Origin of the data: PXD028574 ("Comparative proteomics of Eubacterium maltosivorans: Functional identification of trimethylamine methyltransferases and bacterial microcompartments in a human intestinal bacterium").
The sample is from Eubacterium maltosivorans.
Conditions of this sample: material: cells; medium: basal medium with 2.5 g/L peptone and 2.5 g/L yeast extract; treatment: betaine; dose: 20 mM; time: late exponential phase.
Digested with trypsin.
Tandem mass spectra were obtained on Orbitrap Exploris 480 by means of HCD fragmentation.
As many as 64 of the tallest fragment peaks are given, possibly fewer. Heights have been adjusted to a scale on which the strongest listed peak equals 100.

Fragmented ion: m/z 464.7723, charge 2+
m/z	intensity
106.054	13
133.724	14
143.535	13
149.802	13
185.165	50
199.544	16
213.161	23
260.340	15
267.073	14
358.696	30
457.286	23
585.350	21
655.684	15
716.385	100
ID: IVMQGRPK
How sure: 0.90
Competing matches: none found
Modifications: none
Molecular formula: C40H73N13O10S
Theoretical neutral mass: 927.5324 Da
Mass error: -2.5 ppm
Matched intensity: 69%
Backbone bonds with an ion: 3 of 7
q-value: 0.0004
Source protein: Energy-coupling factor transporter ATPase (CPZ25_010350, A0A4P9CD29)
Residues: 222-229
Species: Eubacterium maltosivorans
Neutral mass: 927.530 Da
Residues whose order the peaks leave open: I1-V2, G5-K8
Ion assignments: 185.165 [a2] | 213.161 [b2] | 358.696 [y6^2] | 457.286 [y4] | 585.350 [y5] | 716.385 [y6]